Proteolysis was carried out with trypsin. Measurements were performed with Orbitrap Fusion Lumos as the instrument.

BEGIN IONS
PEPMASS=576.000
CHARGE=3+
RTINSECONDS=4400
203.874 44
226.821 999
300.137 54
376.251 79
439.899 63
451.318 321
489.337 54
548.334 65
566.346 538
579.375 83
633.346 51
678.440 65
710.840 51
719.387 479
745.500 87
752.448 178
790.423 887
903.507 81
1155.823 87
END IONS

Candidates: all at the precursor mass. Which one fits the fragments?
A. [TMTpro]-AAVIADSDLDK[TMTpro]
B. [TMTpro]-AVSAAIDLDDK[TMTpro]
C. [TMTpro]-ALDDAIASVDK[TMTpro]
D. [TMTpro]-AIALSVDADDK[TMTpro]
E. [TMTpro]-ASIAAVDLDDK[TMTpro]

Answer: C
b and y ions that find a matching peak: 3 for A, 3 for B, 8 for C, 4 for D and 3 for E.

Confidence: confident
Annotation: 376.251: b1, 451.318: y1, 489.337: b2, 548.334: y2-H2O, 566.346: y2, 719.387: b4, 752.448: y4, 790.423: b5, 903.507: b6